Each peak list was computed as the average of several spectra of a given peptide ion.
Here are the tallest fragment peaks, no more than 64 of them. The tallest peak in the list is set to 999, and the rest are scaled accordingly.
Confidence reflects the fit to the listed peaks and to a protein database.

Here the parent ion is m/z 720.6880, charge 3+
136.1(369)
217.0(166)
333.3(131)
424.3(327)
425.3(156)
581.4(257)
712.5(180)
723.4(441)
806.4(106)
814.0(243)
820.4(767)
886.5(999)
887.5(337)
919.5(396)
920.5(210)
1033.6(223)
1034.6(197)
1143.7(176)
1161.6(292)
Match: LPEYTTDVNQLYDALYNK (prob. 90%)
Intensity explained: 77%
Bonds covered: 7 of 17
Matched peaks: [(136.1, "Imm-Y"), (424.3, "y3"), (581.4, "b10^2+"), (723.4, "y6"), (820.4, "b7"), (886.5, "y7"), (887.5, "y7 13C"), (919.5, "b8"), (920.5, "b8 13C"), (1033.6, "b9"), (1161.6, "b10")]

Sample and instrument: Species: Escherichia coli. Ion dissociation was performed by HCD. Fragment m/z values are accurate only to about 0.5.